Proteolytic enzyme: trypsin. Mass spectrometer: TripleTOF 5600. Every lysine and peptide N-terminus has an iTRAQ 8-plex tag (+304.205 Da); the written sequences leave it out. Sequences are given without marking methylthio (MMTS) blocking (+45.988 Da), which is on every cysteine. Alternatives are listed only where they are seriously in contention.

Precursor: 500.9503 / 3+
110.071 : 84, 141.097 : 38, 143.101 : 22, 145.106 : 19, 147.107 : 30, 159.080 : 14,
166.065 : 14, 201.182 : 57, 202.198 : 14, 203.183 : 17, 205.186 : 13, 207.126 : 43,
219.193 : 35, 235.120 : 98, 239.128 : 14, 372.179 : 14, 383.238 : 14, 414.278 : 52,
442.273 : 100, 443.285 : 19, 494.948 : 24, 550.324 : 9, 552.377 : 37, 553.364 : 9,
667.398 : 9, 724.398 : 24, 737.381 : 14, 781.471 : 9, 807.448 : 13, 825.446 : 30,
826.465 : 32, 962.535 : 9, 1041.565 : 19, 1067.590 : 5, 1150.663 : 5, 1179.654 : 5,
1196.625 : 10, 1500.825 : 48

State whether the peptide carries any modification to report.
No modification to report.

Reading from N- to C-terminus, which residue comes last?
It is lysine (K).

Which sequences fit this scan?
1) HPHTGDTK (very likely)

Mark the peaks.
442.273 = b1, 110.071 = H immonium, 414.278 = a1, 825.446 = y5, 494.948 = parent-18^3+, 1041.565 = y7-18, 807.448 = y5-18, 667.398 = y3, 962.535 = y6

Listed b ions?
b1.

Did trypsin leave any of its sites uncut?
Zero missed sites.